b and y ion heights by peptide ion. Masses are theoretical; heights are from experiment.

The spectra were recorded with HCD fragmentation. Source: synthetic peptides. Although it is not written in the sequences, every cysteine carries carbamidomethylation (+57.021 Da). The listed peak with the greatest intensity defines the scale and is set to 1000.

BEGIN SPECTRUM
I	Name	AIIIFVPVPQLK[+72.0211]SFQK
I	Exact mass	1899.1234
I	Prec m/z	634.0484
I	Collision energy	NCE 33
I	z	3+
m/z (Th)|RelativeIntensity|ion
147.113|91|y1
185.128|370|b2
275.171|33|y2
298.213|361|b3
355.198|24|y5 2+
411.297|157|b4
422.240|67|y3
475.769|18|y7 2+
509.272|176|y4
524.295|815|y8 2+
558.365|158|b5
622.356|37|y10 2+
657.433|140|b6
671.890|44|y11 2+
709.388|240|y5
745.424|15|y12 2+
822.472|333|y6
950.531|144|y7
1047.583|1000|y8
1146.652|41|y9
1243.704|329|y10
END SPECTRUM

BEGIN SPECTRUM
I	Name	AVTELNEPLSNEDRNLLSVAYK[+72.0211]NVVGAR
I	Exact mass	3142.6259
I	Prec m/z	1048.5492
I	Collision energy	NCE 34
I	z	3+
m/z (Th)|RelativeIntensity|ion
171.113|642|b2
175.119|886|y1
272.160|521|b3
303.178|465|y3
401.203|248|b4
402.246|162|y4
815.473|271|y7
866.497|339|y15 2+
978.537|465|y8
1049.574|726|y9
1194.137|1000|y21 2+
1235.674|753|y11
1315.680|220|y23 2+
END SPECTRUM

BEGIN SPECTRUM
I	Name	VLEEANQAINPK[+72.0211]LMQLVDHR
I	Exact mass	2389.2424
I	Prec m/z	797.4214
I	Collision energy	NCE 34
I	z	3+
m/z (Th)|RelativeIntensity|ion
175.119|321|y1
213.160|499|b2
312.178|1000|y2
342.202|127|b3
427.205|119|y3
471.245|50|b4
526.273|101|y4
606.332|44|y9 2+
639.357|94|y5
654.858|340|y10 2+
656.325|35|b6
711.880|188|y11 2+
767.416|157|y6
768.422|140|y12 2+
803.940|61|y13 2+
855.421|41|b8
898.456|399|y7
1011.540|408|y8
1089.552|165|y18 2+
1211.656|67|y9
1308.709|680|y10
1422.752|399|y11
1535.836|102|y12
1606.873|57|y13
END SPECTRUM

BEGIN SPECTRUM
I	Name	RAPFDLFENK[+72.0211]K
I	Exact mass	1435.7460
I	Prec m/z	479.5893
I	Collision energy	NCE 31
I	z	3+
m/z (Th)|RelativeIntensity|ion
147.113|73|y1
163.103|37|b3 2+
228.146|119|b2
236.637|16|b4 2+
294.150|39|b5 2+
325.198|32|b3
347.229|122|y2
350.692|39|b6 2+
369.195|90|y5 2+
425.737|6|y6 2+
461.272|299|y3
472.267|117|b4
483.251|8|y7 2+
556.785|1|y8 2+
587.294|1000|b5
590.314|376|y4
645.828|6|b10 2+
700.378|338|b6
737.383|327|y5
847.446|32|b7
850.467|36|y6
965.494|19|y7
1090.532|2|b9
END SPECTRUM

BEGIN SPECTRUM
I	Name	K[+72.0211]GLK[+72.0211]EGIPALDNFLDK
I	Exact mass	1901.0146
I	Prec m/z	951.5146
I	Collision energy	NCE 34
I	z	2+
m/z (Th)|RelativeIntensity|ion
147.113|115|y1
258.145|355|b2
262.140|91|y2
371.229|705|b3
522.292|81|y4
571.345|143|b4
636.335|178|y5
700.388|59|b5
751.362|85|y6
757.409|63|b6
864.446|99|y7
870.493|55|b7
935.483|45|y8
1032.536|1000|y9
1202.642|188|y11
1331.684|174|y12
1531.800|40|y13
END SPECTRUM

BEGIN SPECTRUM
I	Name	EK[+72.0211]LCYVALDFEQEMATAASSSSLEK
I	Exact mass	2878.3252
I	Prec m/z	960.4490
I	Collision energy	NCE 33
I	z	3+
m/z (Th)|RelativeIntensity|ion
147.113|137|y1
276.155|246|y2
330.166|505|b2
389.239|221|y3
443.250|346|b3
476.271|319|y4
563.304|278|y5
650.336|406|y6
737.368|866|y7
808.405|1000|y8
865.412|1000|b6
879.442|697|y9
936.450|697|b7
980.490|854|y10
1051.527|769|y11
1182.567|430|y12
1311.610|304|y13
1439.668|70|y14
1568.711|51|y15
END SPECTRUM

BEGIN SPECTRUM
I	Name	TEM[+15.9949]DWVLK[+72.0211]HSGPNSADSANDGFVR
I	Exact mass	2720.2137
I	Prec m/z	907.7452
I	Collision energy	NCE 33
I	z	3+
m/z (Th)|RelativeIntensity|ion
175.119|1000|y1
231.098|245|b2
297.156|71|y5 2+
378.133|113|b3
478.277|606|y4
493.160|140|b4
569.760|87|y11 2+
675.308|155|y13 2+
679.239|115|b5
707.347|159|y6
747.334|132|y15 2+
778.384|114|y7
815.864|90|y16 2+
865.416|497|y8
915.922|195|y17 2+
972.464|200|y18 2+
980.443|297|y9
1021.998|151|y19 2+
1051.480|238|y10
1115.038|116|y20 2+
1138.512|359|y11
1349.608|109|y13
1406.630|231|y14
1493.661|281|y15
1630.720|110|y16
END SPECTRUM

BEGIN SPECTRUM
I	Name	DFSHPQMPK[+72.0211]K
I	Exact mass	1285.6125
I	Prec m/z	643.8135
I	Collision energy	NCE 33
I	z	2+
m/z (Th)|RelativeIntensity|ion
147.113|137|y1
263.103|76|b2
347.229|133|y2
350.135|20|b3
400.720|61|y6 2+
422.176|5|b7 2+
444.282|686|y3
469.250|143|y7 2+
487.194|243|b4
512.766|72|y8 2+
575.322|182|y4
584.246|18|b5
586.300|67|y9 2+
703.381|38|y5
712.305|143|b6
800.433|1000|y6
843.345|261|b7
937.492|46|y7
940.398|25|b8
1024.524|70|y8
1140.514|90|b9
END SPECTRUM

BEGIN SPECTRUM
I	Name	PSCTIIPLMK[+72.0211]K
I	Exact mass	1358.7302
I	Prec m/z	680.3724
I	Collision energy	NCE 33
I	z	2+
m/z (Th)|RelativeIntensity|ion
147.113|126|y1
185.092|137|b2
347.229|239|y2
478.269|148|y3
591.353|48|y4
688.406|1000|y5
801.490|261|y6
914.574|119|y7
1015.622|139|y8
END SPECTRUM

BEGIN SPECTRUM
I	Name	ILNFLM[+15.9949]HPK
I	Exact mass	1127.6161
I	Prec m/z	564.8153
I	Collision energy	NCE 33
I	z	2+
m/z (Th)|RelativeIntensity|ion
147.113|693|y1
227.175|544|b2
244.166|379|y2
341.218|209|b3
381.224|221|y3
394.710|82|y6 2+
451.731|127|y7 2+
488.287|48|b4
508.273|151|y8 2+
528.260|269|y4
641.344|429|y5
788.412|438|y6
902.455|1000|y7
1015.539|238|y8
END SPECTRUM

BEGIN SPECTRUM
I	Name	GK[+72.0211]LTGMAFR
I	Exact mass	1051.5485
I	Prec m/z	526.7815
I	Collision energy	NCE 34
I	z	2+
m/z (Th)|RelativeIntensity|ion
175.119|177|y1
258.145|697|b2
322.187|34|y2
371.229|113|b3
393.224|61|y3
472.277|12|b4
524.265|51|y4
581.286|315|y5
682.334|840|y6
795.418|1000|y7
END SPECTRUM

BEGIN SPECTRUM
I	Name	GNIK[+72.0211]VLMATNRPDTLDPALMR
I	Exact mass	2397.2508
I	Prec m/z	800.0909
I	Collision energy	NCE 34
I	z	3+
m/z (Th)|RelativeIntensity|ion
172.072|185|b2
175.119|111|y1
285.156|110|b3
306.159|12|y2
485.272|73|b4
584.340|57|b5
587.333|1000|y5
642.840|8|y11 2+
697.424|11|b6
699.862|21|y12 2+
750.385|55|y13 2+
785.904|137|y14 2+
851.424|183|y15 2+
907.966|354|y16 2+
916.492|78|y8
957.500|310|y17 2+
1057.558|156|y18 2+
1114.100|25|y19 2+
1114.593|37|b10
1128.572|82|y10
END SPECTRUM

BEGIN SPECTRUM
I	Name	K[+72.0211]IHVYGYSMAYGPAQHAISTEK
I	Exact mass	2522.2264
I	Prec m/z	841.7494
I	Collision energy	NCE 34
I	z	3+
m/z (Th)|RelativeIntensity|ion
147.113|1000|y1
314.207|363|b2
451.266|439|b3
457.241|276|y8 2+
464.235|350|y4
541.285|460|y10 2+
550.335|473|b4
569.796|462|y11 2+
785.415|363|y7
913.474|221|y8
933.483|296|b7
1020.515|560|b8
1081.564|408|y10
1138.585|423|y11
1222.593|344|b10
1301.648|276|y12
END SPECTRUM

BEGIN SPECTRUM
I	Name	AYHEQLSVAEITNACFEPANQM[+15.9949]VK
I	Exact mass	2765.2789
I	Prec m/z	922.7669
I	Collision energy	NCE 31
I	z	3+
m/z (Th)|RelativeIntensity|ion
147.113|590|y1
246.181|25|y2
372.167|99|b3
393.217|112|y3
402.208|258|y7 2+
415.196|313|b7 2+
464.730|20|b8 2+
501.209|162|b4
521.275|67|y4
540.263|136|y9 2+
564.770|64|b10 2+
621.312|53|b11 2+
635.318|210|y5
655.797|31|y11 2+
671.836|43|b12 2+
706.355|62|y6
728.857|36|b13 2+
742.352|201|b6
763.342|47|y13 2+
764.376|501|b14 2+
803.408|1000|y7
819.884|114|y14 2+
829.384|151|b7
884.406|34|y15 2+
928.452|171|b8
932.451|145|y8
999.489|253|b9
1079.519|414|y9
1198.067|20|y21 2+
1241.616|278|b11
1342.664|106|b12
1424.630|40|y12
1456.707|63|b13
END SPECTRUM